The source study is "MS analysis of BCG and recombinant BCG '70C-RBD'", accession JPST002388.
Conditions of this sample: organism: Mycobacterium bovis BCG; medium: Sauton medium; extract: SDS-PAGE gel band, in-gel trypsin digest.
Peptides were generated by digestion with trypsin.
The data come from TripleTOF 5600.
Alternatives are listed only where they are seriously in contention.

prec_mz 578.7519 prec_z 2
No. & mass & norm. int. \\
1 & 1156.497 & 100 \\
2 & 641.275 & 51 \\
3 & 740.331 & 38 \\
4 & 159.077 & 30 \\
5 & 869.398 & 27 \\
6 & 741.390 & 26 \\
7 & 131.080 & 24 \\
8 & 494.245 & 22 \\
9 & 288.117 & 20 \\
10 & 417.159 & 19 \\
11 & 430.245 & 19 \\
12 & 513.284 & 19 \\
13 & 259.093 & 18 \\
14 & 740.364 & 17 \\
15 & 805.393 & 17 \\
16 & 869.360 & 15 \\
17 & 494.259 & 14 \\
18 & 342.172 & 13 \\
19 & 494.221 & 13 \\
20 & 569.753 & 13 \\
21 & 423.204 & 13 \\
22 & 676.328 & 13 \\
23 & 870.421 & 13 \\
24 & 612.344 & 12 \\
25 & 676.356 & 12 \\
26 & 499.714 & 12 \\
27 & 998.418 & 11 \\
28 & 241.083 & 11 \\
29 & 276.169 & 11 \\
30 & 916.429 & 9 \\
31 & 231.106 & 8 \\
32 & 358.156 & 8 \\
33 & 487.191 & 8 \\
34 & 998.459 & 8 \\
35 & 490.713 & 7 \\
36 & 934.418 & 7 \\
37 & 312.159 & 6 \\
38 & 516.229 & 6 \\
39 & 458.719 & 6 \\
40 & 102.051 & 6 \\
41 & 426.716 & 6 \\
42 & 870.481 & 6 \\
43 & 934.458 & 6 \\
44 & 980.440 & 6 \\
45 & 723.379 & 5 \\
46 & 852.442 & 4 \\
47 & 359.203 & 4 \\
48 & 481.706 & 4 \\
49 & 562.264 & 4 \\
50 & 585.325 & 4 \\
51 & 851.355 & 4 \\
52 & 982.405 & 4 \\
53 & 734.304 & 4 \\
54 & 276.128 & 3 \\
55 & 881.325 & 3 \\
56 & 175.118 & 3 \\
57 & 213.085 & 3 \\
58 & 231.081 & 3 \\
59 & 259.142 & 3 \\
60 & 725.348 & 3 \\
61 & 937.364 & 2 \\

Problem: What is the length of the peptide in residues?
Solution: A total of 10 residues.

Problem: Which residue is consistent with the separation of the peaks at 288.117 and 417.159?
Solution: gap=129.042; residue=glutamate (E); residue mass=129.043

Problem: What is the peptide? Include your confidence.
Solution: SAEEVM[+15.9949]AM[+15.9949]TR
Conf.: 0.99

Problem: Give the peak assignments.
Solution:
1156.497 → precursor
641.275 → y5
740.331 → y6
159.077 → b2
869.398 → y7
131.080 → a2
494.245 → y4
288.117 → b3
417.159 → b4
259.093 → internal-EE
569.753 → precursor-H2O++
423.204 → y3
499.714 → y8++
998.418 → y8
241.083 → internal-EE-H2O
276.169 → y2
490.713 → y8-H2O++
516.229 → b5
359.203 → y3-CH4SO
982.405 → b9
734.304 → b7
881.325 → b8
175.118 → y1
259.142 → y2-NH3

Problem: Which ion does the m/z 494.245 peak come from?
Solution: Assignment for m/z 494.245: y4, i.e. the last 4 residues (AMTR), charge 1+.